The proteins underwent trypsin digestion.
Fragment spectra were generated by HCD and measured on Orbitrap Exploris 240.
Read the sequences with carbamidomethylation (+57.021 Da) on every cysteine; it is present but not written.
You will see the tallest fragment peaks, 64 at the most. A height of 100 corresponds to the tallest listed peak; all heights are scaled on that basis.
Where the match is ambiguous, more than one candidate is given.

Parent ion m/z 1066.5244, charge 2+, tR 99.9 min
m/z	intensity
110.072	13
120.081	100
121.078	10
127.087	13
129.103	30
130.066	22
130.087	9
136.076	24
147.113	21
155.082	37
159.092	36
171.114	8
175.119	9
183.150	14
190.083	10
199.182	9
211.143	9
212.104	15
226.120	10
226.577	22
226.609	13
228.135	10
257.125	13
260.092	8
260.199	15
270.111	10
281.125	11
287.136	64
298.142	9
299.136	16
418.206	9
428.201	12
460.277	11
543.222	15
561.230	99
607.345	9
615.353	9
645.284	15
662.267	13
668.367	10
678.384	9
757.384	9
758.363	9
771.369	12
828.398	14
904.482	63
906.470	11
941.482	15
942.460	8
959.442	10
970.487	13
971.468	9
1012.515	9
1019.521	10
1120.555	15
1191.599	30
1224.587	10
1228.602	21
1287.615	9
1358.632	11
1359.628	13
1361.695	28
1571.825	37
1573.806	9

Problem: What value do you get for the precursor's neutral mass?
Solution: In daltons, 2131.034, from (m/z − 1.00728) × 2.

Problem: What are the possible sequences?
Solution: PGGSFDPLGLATDPEAFAELK 0.90

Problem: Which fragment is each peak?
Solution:
- 120.081: immonium F
- 127.087: a2
- 129.103: y1-H2O
- 130.087: y1-NH3
- 147.113: y1
- 155.082: b2
- 171.114: internal-LG
- 183.150: internal-PL-CO
- 211.143: internal-PL
- 212.104: b3
- 260.199: y2
- 281.125: b4-H2O
- 298.142: internal-PEA
- 299.136: b4
- 428.201: b5-H2O
- 460.277: y4
- 543.222: b6-H2O
- 561.230: b6
- 607.345: y5
- 678.384: y6
- 771.369: b8
- 828.398: b9
- 904.482: y8
- 941.482: b10
- 1012.515: b11
- 1019.521: y9
- 1120.555: y10
- 1191.599: y11
- 1228.602: b13
- 1361.695: y13
- 1571.825: y15

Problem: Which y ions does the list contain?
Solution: y1, y2, y4, y5, y6, y8, y9, y10, y11, y13 and y15.